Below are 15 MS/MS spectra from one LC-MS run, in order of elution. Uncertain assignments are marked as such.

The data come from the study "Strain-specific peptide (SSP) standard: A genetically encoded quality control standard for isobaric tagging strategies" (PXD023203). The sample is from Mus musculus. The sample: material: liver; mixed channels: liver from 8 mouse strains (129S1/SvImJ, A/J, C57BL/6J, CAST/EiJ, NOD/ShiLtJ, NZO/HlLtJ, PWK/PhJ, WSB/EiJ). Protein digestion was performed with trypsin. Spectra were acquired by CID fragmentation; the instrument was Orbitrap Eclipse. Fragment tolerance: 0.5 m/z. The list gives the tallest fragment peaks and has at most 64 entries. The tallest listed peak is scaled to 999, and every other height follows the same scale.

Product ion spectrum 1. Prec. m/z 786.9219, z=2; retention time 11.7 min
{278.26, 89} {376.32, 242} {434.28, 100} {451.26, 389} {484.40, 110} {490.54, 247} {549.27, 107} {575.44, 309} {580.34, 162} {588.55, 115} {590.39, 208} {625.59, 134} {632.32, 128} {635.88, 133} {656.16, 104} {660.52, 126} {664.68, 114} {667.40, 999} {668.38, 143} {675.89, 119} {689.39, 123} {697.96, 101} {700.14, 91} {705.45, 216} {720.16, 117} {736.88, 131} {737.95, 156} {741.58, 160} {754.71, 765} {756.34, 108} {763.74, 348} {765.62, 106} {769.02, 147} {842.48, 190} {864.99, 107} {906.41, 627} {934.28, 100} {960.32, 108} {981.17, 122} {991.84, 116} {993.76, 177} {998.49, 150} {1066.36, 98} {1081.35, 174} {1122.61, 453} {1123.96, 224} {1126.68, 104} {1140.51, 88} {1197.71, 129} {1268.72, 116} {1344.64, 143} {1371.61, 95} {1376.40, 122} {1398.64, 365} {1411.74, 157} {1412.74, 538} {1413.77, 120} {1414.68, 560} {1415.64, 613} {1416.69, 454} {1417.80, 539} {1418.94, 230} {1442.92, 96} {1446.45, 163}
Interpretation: (tmtpro)-AAQTS(fo)DSEK(tmtpro) [tentative, 45%]; or (tmtpro)-AAQT(fo)SDSEK(tmtpro) [tentative, 40%]
Identified fragments (top candidate):
y3: 667.40
b6: 906.41
b8: 1122.61
y1: 451.26
b3: 575.44
b1: 376.32
y2: 580.34
y6: 998.49
y3 isotope: 668.38
y8: 1197.71
y7: 1126.68
y1-17: 434.28

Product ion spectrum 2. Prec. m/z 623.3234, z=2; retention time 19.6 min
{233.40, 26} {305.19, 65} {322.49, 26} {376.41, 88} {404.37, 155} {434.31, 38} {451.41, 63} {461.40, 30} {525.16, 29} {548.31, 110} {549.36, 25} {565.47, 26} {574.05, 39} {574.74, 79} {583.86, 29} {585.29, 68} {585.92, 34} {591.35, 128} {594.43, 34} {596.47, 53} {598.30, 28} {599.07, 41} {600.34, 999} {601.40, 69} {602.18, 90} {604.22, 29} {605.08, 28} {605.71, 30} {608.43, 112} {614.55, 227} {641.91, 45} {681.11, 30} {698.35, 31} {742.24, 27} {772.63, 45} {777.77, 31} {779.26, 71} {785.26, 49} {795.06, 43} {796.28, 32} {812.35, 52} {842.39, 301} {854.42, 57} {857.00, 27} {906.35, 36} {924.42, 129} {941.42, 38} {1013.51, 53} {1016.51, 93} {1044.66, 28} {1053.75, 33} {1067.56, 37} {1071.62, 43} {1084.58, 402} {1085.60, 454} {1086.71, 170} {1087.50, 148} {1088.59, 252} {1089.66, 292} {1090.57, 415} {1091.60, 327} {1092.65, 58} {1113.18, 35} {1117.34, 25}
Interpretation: (tmtpro)-VGSS(fo)SSSFR [doubtful, 25%]; or (tmtpro)-VGSSS(fo)SSFR [doubtful, 20%]; or (tmtpro)-VGSSSS(fo)SFR [doubtful, 20%]; or (tmtpro)-VGSSSSS(fo)FR [doubtful, 20%]
Identified fragments (top candidate):
y8: 842.39
precursor-18(2+): 614.55
b1: 404.37
b7: 924.42
b3: 548.31
a1: 376.41
y2-17: 305.19
y7: 785.26
b8: 1071.62
b7-18: 906.35
y6: 698.35
b2: 461.40
b3 isotope: 549.36

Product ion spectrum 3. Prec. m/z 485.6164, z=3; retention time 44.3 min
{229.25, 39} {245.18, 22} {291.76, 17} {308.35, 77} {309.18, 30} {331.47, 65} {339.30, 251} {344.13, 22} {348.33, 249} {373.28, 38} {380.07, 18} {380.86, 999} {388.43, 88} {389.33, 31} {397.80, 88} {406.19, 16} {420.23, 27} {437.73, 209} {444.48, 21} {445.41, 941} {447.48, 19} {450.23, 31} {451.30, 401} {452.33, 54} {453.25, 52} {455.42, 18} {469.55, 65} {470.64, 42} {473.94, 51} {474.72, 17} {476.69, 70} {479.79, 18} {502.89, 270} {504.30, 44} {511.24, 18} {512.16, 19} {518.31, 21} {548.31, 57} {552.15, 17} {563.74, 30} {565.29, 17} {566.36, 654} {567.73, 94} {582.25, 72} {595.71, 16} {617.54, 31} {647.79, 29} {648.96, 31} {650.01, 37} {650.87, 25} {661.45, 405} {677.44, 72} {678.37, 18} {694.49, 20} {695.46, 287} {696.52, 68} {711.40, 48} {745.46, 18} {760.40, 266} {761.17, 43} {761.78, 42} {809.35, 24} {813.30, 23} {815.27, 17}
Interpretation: (tmtpro)-GAS(fo)IVEDK(tmtpro) [fairly confident, 85%]
Identified fragments:
b5(2+): 380.86
b6(2+): 445.41
y2: 566.36
b4: 661.45
y1: 451.30
y3: 695.46
b7(2+) or y6-18(2+): 502.89
b5: 760.40
y3(2+): 348.33
y4(2+): 397.80
y3 isotope: 696.52
y1 isotope: 452.33

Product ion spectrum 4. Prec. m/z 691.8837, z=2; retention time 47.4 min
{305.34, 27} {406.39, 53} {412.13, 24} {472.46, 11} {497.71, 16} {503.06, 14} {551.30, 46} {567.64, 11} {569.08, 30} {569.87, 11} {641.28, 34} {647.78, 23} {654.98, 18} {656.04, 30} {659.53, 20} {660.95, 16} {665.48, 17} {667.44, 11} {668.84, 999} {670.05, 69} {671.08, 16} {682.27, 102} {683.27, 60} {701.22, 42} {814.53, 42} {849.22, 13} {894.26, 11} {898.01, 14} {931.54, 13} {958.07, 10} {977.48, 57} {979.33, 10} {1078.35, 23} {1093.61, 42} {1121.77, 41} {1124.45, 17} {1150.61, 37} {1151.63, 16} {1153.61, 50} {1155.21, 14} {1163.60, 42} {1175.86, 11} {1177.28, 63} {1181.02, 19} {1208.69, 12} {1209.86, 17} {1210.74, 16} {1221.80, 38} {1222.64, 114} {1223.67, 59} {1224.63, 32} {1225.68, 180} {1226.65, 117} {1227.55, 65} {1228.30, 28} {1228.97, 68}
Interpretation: (tmtpro)-TYLPS(fo)QVSR [doubtful, 20%]; or (tmtpro)-TYLPSQVS(fo)R [doubtful, 15%]
Identified fragments (top candidate):
b3: 682.27
b3 isotope: 683.27
y8: 977.48
b1: 406.39
b2-18: 551.30
y6: 701.22
y7: 814.53
a7: 1093.61
b7: 1121.77

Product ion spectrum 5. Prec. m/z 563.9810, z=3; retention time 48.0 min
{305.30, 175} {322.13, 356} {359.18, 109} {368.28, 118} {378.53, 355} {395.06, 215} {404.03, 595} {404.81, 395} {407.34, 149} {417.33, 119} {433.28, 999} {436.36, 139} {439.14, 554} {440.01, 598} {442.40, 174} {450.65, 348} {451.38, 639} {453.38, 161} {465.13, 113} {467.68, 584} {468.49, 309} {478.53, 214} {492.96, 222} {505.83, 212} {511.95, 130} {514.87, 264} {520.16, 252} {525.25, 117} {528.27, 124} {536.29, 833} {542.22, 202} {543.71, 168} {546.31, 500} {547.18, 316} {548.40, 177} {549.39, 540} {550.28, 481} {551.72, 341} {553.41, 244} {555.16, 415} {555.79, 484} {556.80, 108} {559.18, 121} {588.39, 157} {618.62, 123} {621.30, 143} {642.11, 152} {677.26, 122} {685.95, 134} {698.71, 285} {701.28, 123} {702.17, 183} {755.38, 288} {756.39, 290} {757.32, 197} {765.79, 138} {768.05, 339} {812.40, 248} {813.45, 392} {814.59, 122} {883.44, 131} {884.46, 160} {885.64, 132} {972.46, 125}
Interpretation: (tmtpro)-GSAGSAAAGPVEAAIR selected as M+1 [confident, 99%]
Identified fragments:
b9(2+): 467.68
b8(2+): 439.14
y7: 755.38
b3: 520.16
y8: 812.40
y9(2+): 442.40
y14(2+) or b12-18(2+): 621.30
y9: 883.44
b14(2+): 701.28
y5: 559.18
y3: 359.18

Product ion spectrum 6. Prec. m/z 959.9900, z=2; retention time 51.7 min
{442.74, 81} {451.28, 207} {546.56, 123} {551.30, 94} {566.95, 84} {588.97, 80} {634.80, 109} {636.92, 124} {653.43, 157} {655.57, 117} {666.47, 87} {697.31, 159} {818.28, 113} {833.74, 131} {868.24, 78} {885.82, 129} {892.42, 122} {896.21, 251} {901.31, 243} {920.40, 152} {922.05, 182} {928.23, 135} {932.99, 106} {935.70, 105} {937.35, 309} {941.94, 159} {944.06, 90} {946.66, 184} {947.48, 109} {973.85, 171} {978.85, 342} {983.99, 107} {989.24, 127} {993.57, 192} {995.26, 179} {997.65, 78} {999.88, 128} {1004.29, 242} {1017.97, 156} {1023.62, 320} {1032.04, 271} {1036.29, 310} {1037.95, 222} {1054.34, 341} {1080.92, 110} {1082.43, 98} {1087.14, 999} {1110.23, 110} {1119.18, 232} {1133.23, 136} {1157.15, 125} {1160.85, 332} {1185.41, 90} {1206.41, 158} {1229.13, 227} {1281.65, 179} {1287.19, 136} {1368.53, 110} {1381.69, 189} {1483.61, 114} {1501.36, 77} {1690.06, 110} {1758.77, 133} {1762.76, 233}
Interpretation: (tmtpro)-MDST(fo)EPPYSQK(tmtpro) [doubtful, 25%]; or (tmtpro)-MDS(fo)TEPPYSQK(tmtpro) [doubtful, 10%]
Identified fragments (top candidate):
y6: 1023.62
b5: 896.21
y1: 451.28
b6: 993.57
y8: 1281.65
y10: 1483.61
y9: 1368.53
b2: 551.30
y3: 666.47
a5: 868.24

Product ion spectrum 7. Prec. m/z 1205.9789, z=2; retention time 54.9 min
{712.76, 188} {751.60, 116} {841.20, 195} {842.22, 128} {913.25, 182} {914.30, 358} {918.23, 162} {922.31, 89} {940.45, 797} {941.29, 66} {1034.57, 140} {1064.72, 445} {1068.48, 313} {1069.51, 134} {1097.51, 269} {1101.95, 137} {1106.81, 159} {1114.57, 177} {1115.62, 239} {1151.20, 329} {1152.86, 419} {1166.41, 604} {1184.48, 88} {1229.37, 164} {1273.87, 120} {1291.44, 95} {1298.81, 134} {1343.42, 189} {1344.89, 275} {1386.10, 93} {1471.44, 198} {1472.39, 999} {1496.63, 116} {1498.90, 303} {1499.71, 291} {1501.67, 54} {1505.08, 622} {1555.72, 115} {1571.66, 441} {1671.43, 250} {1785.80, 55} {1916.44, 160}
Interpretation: (tmtpro)-DYEEVGADS(fo)AEGDDEGEEY [tentative, 40%]
Identified fragments:
b5: 940.45
b7: 1068.48
y14: 1471.44
y12: 1343.42
y8: 913.25
b7 isotope: 1069.51
b12: 1555.72
b5-18: 922.31
b5 isotope: 941.29
b14: 1785.80

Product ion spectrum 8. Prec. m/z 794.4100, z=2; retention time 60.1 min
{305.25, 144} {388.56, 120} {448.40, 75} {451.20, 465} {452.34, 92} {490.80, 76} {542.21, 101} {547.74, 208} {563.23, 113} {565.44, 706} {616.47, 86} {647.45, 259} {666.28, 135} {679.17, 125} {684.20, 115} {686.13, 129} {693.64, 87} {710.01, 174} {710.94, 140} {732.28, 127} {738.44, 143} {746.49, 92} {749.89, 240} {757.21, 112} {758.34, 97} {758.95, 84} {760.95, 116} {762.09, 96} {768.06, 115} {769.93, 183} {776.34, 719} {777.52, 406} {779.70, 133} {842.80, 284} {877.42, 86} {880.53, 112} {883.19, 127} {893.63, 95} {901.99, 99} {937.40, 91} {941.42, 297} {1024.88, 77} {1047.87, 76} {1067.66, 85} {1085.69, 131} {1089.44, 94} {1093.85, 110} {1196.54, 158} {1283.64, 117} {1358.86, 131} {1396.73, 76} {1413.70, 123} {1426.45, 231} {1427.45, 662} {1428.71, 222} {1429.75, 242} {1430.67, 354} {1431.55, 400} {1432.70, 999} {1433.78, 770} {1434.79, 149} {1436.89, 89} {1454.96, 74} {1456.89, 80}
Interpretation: (tmtpro)-SCAEFVSGSQLR [leaning, 80%]
Identified fragments:
b6: 941.42
y6: 647.45
y11: 1196.54
b8: 1085.69
b11: 1413.70
b10-17: 1283.64
y8: 893.63
y7: 746.49
b8-18: 1067.66
b11-17: 1396.73

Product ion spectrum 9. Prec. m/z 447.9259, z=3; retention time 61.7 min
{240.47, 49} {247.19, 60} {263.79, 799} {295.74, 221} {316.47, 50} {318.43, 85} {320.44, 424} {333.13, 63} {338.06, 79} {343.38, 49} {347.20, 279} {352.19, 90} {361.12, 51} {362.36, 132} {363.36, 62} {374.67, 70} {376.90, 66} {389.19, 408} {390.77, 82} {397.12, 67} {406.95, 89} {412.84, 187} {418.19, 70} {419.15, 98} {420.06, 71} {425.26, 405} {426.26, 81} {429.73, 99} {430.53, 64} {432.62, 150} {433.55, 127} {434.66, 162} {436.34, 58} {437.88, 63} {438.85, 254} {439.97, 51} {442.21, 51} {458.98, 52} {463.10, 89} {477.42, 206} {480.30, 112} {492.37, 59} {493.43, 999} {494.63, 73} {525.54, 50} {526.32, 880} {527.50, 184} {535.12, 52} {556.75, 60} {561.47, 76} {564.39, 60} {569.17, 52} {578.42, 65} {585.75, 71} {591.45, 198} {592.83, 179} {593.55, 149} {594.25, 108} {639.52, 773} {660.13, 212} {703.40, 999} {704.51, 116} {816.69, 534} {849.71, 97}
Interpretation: (tmtpro)-GMPLLHS(fo)VR [fairly confident, 90%]
Identified fragments:
b2: 493.43
b4: 703.40
y4: 526.32
y4(2+): 263.79
y5: 639.52
b5: 816.69
y5(2+): 320.44
y3: 389.19
y7(2+): 425.26
b6(2+): 477.42
y4 isotope: 527.50
b1: 362.36
b4 isotope: 704.51
y7: 849.71
b4(2+): 352.19
y6(2+): 376.90
b7(2+): 535.12

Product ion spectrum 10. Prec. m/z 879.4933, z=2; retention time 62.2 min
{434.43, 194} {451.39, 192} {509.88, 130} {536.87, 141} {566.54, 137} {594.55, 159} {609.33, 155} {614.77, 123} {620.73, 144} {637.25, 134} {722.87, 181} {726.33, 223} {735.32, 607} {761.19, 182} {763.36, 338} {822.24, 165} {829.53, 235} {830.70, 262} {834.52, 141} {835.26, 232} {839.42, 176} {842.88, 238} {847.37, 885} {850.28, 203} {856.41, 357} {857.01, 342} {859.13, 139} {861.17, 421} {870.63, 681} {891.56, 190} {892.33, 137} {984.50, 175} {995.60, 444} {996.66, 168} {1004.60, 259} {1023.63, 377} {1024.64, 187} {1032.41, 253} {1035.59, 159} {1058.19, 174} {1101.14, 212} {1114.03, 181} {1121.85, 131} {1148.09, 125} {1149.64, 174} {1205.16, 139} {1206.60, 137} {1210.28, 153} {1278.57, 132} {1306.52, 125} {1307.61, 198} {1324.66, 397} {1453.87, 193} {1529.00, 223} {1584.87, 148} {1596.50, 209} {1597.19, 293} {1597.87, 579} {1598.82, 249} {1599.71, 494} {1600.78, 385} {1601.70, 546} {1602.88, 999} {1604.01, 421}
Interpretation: (tmtpro)-EVSDGVLTSS(fo)K(tmtpro) [tentative, 50%]; or (tmtpro)-EVS(fo)DGVLTSSK(tmtpro) [doubtful, 20%]; or (tmtpro)-EVSDGVLTS(fo)SK(tmtpro) [doubtful, 5%]; or (tmtpro)-EVSDGVLT(fo)SSK(tmtpro) [doubtful, 5%]
Identified fragments (top candidate):
precursor-18(2+): 870.63
b4: 735.32
y10: 1324.66
y7: 1023.63
b7: 1004.60
b10: 1307.61
y1: 451.39
b6: 891.56
y7 isotope: 1024.64
y2: 566.54

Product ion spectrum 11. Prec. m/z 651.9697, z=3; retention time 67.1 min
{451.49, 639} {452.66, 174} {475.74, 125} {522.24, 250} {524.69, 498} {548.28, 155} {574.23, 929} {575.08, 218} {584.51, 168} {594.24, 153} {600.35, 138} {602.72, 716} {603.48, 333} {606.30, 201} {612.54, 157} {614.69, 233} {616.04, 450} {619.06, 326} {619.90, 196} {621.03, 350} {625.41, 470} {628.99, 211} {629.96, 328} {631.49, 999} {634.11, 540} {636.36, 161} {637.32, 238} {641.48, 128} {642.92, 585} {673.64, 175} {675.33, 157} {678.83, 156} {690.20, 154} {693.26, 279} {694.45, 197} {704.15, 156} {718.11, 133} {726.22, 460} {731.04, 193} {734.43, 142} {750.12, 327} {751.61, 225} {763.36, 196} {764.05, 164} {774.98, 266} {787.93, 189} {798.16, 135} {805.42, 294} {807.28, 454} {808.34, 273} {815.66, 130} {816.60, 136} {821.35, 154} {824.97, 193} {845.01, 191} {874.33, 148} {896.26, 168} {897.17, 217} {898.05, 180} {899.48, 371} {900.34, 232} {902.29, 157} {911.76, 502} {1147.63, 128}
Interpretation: (tmtpro)-DQAWSGVVGGPTDC(cam)SN [fairly confident, 90%]
Identified fragments:
b10(2+): 631.49
b8(2+): 574.23
b9(2+): 602.72
b15(2+): 911.76
y8: 807.28
y7: 750.12
b4: 805.42
y6: 693.26
y8 isotope: 808.34
b13(2+): 787.93
b2: 548.28
b8: 1147.63

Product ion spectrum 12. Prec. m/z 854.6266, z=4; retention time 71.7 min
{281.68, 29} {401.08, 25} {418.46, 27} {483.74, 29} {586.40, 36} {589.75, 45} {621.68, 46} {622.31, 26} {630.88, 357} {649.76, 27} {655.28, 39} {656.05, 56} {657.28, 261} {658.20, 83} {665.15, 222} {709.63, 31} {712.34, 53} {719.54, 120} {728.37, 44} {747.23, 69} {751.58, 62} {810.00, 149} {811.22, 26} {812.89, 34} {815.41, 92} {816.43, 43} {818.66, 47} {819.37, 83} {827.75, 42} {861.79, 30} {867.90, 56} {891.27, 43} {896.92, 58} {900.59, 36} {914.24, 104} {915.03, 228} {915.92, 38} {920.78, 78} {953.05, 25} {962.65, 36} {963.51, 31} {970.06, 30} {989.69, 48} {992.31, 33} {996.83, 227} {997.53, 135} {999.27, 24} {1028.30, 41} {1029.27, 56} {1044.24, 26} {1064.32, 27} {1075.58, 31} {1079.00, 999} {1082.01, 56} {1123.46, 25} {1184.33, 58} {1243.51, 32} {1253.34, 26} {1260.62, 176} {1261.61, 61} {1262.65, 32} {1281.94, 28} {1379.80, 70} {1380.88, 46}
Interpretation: (tmtpro)-DGPMCMHDNQGGAPNYYPNSFSAPEQQR [fairly confident, 90%]
Identified fragments:
y11(2+): 630.88
y5: 657.28
b16(2+): 996.83
y11: 1260.62
b13(2+): 810.00
y7: 815.41
y5 isotope: 658.20
y11 isotope: 1261.61
y6: 728.37
y7 isotope: 816.43
y8: 962.65

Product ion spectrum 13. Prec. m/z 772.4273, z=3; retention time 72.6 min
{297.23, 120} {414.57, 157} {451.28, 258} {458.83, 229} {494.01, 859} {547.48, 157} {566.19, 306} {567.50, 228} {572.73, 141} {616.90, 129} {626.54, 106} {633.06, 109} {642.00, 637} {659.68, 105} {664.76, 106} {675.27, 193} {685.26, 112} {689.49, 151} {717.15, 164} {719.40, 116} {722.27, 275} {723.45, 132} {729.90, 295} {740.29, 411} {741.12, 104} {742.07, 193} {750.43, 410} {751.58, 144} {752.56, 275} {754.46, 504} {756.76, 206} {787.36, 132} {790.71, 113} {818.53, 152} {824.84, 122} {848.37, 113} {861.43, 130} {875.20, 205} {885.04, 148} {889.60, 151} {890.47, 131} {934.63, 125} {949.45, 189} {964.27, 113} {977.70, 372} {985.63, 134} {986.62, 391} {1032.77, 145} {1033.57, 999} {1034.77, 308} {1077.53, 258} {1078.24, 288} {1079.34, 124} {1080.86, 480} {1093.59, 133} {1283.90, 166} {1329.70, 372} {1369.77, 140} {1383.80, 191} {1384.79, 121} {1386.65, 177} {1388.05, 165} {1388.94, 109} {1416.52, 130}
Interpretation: (tmtpro)-LEQSTAVPAQPHWDK(tmtpro) [confident, 99%]
Identified fragments:
b7: 1033.57
y5(2+): 494.01
y8(2+): 642.00
y5: 986.62
b10: 1329.70
y2 or b8(2+): 566.19
y3: 752.56
y1: 451.28
b3: 675.27
y14(2+): 949.45
b2: 547.48
y4: 889.60
y13(2+): 885.04
b6: 934.63

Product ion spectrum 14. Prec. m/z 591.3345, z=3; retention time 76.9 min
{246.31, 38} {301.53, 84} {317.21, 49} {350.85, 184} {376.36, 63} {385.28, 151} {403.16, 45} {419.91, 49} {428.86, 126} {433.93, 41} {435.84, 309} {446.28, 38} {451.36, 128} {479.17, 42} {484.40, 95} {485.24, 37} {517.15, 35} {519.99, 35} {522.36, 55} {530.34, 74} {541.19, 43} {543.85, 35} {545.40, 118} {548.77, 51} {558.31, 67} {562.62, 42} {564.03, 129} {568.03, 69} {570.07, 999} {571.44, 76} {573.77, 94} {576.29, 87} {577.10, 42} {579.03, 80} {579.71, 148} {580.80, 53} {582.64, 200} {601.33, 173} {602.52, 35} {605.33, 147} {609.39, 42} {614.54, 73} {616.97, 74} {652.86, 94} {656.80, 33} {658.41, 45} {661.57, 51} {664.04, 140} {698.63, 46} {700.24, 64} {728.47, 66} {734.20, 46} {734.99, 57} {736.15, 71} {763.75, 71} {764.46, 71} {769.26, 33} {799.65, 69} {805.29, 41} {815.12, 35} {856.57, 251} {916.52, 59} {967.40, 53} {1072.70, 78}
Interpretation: (tmtpro)-APQVS(fo)TPTLVEAAR [leaning, 65%]; or (tmtpro)-APQVST(fo)PTLVEAAR [doubtful, 20%]
Identified fragments (top candidate):
y8: 856.57
b4(2+): 350.85
b3: 601.33
b9-18(2+): 605.33
b10(2+): 664.04
y8(2+): 428.86
y5: 545.40
b3(2+): 301.53
y10: 1072.70
b9(2+): 614.54
b13(2+): 799.65
b1: 376.36
b6: 916.52
y3: 317.21
y6: 658.41
y2: 246.31
y4: 446.28
b3 isotope: 602.52

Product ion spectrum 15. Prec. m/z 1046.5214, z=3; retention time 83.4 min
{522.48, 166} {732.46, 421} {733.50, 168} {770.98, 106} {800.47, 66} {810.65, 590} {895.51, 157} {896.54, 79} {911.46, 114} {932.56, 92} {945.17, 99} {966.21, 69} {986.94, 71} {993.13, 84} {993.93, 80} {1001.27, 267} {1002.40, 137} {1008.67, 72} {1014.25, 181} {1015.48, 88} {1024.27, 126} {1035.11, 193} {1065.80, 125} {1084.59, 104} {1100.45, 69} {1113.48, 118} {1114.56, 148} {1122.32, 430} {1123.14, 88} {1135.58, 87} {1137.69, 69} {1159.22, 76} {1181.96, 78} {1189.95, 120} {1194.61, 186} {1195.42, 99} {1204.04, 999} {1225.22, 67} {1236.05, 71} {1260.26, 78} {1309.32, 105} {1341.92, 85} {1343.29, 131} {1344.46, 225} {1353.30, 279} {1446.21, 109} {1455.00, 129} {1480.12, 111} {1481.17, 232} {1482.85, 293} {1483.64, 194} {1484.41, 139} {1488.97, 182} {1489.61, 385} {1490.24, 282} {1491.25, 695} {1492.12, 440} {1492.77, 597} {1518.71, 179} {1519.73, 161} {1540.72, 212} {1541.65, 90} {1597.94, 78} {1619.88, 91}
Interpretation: (tmtpro)-EWGYASHNGPDHWHELYPIAK(tmtpro) with a sodium ion in place of a proton (+21.982 Da) (unlocalised) [fairly confident, 90%]
Identified fragments:
b16(2+): 1122.32
y4: 732.46
b14(2+): 1001.27
b20(2+): 1344.46
b11: 1540.72
b17-18(2+): 1194.61
y4 isotope: 733.50
y2: 522.48
y5: 895.51
b15(2+): 1065.80
b5: 911.46
b11(2+): 770.98
y13(2+): 945.17
b13(2+): 932.56
b11 isotope: 1541.65
b7: 1135.58
y5 isotope: 896.54
y10: 1597.94
y6: 1008.67
y7: 1137.69